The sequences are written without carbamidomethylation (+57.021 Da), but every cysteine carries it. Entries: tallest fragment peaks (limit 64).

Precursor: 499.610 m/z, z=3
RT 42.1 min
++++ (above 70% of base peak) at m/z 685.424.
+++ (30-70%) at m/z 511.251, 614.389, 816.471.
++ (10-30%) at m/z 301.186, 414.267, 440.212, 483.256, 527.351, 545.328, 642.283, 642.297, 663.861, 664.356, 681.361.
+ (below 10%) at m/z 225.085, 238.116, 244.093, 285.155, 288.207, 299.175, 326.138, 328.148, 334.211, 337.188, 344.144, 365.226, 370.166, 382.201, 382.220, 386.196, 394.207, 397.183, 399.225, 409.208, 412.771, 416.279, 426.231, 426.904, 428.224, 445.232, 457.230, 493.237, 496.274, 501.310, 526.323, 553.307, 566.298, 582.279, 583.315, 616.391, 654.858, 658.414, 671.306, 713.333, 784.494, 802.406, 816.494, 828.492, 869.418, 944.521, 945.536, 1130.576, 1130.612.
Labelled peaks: y3 at 301.19, y4 at 414.27, y5 at 527.35, y6 at 614.39, y7 at 685.42, y8 at 816.47, y10 at 944.52, y12 at 1130.58, y14^2+ at 663.86, b6 at 553.31, b8 at 681.36, y7-H2O^2+ at 334.21, y14-H2O^2+ at 654.86, internal-GEG at 244.09, internal-PVGEG at 440.21, internal-PVGEGA at 511.25
Best match: AVPVGEGAMASLIGPK
Probability: 99%
Alternatives: none close
PTMs: none | Elemental formula: C66H113N17O20S | Monoisotopic mass: 1495.8069 Da | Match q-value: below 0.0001 | From protein: Malonyl CoA-acyl carrier protein transacylase (CCNA_01746, A0A0H3C853) | Location: 126-141 | Measured neutral mass: 1495.808 Da | Residues whose order the peaks leave open: A1-V2, P3-V4, G5-E6, G7-A8, G14-K16

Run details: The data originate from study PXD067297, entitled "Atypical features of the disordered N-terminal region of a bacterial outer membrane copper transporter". organism=Caulobacter vibrioides NA1000. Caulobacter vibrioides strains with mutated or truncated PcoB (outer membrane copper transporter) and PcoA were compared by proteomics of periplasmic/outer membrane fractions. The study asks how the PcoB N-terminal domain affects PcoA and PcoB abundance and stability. Sample conditions: strain: NA1000; medium: PYE. The protease here was trypsin. Instrument for these spectra: timsTOF Pro.